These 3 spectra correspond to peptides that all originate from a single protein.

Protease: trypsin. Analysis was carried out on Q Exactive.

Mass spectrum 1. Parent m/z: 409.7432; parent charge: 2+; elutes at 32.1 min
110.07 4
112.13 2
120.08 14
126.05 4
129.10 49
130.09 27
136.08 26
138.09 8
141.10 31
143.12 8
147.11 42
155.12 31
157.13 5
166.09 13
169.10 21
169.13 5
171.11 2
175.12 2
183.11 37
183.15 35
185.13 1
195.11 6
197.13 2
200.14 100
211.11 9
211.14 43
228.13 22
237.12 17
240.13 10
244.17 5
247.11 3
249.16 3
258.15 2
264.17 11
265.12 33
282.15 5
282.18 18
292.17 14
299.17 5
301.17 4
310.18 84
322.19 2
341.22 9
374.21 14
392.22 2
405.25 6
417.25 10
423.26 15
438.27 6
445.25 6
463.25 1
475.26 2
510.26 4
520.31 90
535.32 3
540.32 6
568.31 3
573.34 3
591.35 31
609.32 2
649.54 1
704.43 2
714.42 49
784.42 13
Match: NLAPLYK - 0.99
Fragment annotation:
| m/z | ion |
|---|---|
| 147.11 | y1 |
| 310.18 | y2 |
| 423.26 | y3 |
| 520.31 | y4 |
| 591.35 | y5 |
| 704.43 | y6 |
| 228.13 | b2 |
| 299.17 | b3 |
| 129.10 | y1-H2O |
| 130.09 | y1-NH3 |
| 292.17 | y2-H2O |
| 405.25 | y3-H2O |
| 211.11 | b2-NH3 |
| 282.15 | b3-NH3 |
| 200.14 | a2 |
| 141.10 | int AP-CO |
| 157.13 | int LA-CO |
| 169.10 | int AP |
| 183.15 | int PL-CO |
| 185.13 | int LA |
| 211.14 | int PL |
| 282.18 | int LAP |
| 374.21 | int PLY |
| 445.25 | int APLY |
| 136.08 | Imm-Y |

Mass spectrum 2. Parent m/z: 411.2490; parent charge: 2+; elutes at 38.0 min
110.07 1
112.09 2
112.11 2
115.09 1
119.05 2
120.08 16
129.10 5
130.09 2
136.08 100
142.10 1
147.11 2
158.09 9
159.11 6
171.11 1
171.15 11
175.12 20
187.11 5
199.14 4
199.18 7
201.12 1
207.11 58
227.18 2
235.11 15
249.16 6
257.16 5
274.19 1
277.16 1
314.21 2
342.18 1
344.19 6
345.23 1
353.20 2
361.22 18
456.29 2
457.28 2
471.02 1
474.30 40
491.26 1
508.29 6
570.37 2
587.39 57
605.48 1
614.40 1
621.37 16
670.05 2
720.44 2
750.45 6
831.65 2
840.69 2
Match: AYLLSVR - 0.99
Fragment annotation:
| m/z | ion |
|---|---|
| 175.12 | y1 |
| 274.19 | y2 |
| 361.22 | y3 |
| 474.30 | y4 |
| 587.39 | y5 |
| 750.45 | y6 |
| 235.11 | b2 |
| 158.09 | y1-NH3 |
| 257.16 | y2-NH3 |
| 344.19 | y3-NH3 |
| 456.29 | y4-H2O |
| 457.28 | y4-NH3 |
| 207.11 | a2 |
| 159.11 | int SV-CO |
| 187.11 | int SV |
| 199.18 | int LL-CO |
| 201.12 | int LS |
| 227.18 | int LL |
| 249.16 | int YL-CO |
| 277.16 | int YL |
| 314.21 | int LLS |
| 112.09 | Imm-R-NH3 |
| 136.08 | Imm-Y |

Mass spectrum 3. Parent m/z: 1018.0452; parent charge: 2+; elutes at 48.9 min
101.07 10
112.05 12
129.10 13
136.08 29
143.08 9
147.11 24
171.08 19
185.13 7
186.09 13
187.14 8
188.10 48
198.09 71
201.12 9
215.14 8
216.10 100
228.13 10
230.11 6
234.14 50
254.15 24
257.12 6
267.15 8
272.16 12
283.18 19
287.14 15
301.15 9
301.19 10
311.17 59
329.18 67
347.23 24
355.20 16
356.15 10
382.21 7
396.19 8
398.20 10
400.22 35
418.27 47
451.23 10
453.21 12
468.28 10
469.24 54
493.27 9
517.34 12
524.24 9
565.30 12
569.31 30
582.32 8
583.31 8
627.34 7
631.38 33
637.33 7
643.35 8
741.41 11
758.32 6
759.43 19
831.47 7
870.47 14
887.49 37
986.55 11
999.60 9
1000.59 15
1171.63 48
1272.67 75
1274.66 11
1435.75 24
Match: NTIASLYTGQVQQNVALSK - 0.99
Fragment annotation:
| m/z | ion |
|---|---|
| 147.11 | y1 |
| 234.14 | y2 |
| 347.23 | y3 |
| 418.27 | y4 |
| 517.34 | y5 |
| 631.38 | y6 |
| 759.43 | y7 |
| 887.49 | y8 |
| 986.55 | y9 |
| 1171.63 | y11 |
| 1272.67 | y12 |
| 1435.75 | y13 |
| 216.10 | b2 |
| 329.18 | b3 |
| 400.22 | b4 |
| 129.10 | y1-H2O |
| 741.41 | y7-H2O |
| 870.47 | y8-NH3 |
| 198.09 | b2-H2O |
| 311.17 | b3-H2O |
| 382.21 | b4-H2O |
| 469.24 | b5-H2O |
| 582.32 | b6-H2O |
| 583.31 | b6-NH3 |
| 188.10 | a2 |
| 301.19 | a3 |
| 185.13 | int IA |
| 186.09 | int GQ |
| 187.14 | int TI-CO |
| 201.12 | int SL |
| 215.14 | int TI |
| 228.13 | int QV |
| 254.15 | int IAS-H2O |
| 257.12 | int QQ |
| 272.16 | int IAS |
| 287.14 | int TGQ |
| 101.07 | Imm-Q |
| 136.08 | Imm-Y |

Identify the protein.
Oligopeptidase F (pepF, S5ZZB5, Treponema pedis).

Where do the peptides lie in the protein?
NTIASLYTGQVQQNVALSK (238-256), NLAPLYK (288-294), AYLLSVR (452-458).

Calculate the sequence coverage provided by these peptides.
The coverage comes to 33 of 612 residues, or 5%.